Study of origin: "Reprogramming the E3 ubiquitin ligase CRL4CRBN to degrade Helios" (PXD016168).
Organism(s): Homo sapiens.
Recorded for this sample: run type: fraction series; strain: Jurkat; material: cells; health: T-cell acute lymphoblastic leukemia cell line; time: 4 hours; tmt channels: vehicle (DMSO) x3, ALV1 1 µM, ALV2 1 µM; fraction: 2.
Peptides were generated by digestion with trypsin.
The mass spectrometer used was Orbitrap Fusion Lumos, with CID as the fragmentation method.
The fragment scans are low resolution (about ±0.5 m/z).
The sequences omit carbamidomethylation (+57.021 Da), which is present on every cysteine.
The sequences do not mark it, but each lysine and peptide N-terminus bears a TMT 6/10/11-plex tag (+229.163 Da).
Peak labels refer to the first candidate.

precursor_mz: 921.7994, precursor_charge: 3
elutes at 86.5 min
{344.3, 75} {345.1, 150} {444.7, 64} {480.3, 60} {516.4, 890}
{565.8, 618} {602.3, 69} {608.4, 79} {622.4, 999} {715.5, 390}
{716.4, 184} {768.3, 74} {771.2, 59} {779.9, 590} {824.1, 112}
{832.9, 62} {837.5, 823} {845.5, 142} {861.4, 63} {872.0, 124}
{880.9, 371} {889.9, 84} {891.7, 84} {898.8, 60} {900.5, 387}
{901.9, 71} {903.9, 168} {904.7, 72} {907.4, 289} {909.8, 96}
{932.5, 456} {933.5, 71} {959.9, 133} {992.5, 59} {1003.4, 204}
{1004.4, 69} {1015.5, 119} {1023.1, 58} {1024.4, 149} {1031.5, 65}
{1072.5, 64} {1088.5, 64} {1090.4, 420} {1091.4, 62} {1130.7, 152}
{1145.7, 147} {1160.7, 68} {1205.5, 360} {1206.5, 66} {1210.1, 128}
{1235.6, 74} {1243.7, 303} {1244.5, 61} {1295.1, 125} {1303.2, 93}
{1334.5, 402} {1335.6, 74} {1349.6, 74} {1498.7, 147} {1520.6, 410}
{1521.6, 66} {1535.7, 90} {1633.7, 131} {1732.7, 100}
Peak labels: {"345.1": "y3", "516.4": "b5(2+)", "565.8": "b6(2+)", "602.3": "y5", "622.4": "b7(2+)", "715.5": "b8(2+)", "779.9": "b9(2+)", "837.5": "b10(2+)", "845.5": "y7", "872.0": "b11-H2O(2+)", "880.9": "b11(2+)", "907.4": "b12-H2O(2+)", "932.5": "y8", "933.5": "y8 iso1", "959.9": "b13(2+)", "1003.4": "y9", "1004.4": "y9 iso1", "1015.5": "b14-H2O(2+) or y18-H2O(2+)", "1024.4": "y18(2+) or b14(2+)", "1031.5": "b5", "1090.4": "y10", "1091.4": "y10 iso1", "1130.7": "b6", "1145.7": "b16(2+)", "1205.5": "y11", "1206.5": "y11 iso1", "1210.1": "b17(2+)", "1243.7": "b7", "1244.5": "b7 iso1", "1295.1": "b19(2+)", "1334.5": "y12", "1335.6": "y12 iso1", "1520.6": "y13", "1521.6": "y13 iso1", "1633.7": "y14", "1732.7": "y15"}
Candidates, best first: {"KEAEDVIWEDSASENQEGLR": 0.99}
Mods: only the fixed ones; Chemical formula: C112[13C]8H189N29[15N]2O43; Calculated monoisotopic mass: 2762.3765 Da; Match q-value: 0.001; Protein match: Ribonuclease H2 subunit A (RNASEH2A, O75792); Protein positions: 247-266; Species: Homo sapiens; Measured neutral mass: 2762.376 Da; Peptide ends: one end was not made by the enzyme; Stretches of unproven order: K1-D5, E14-N15, G18-L19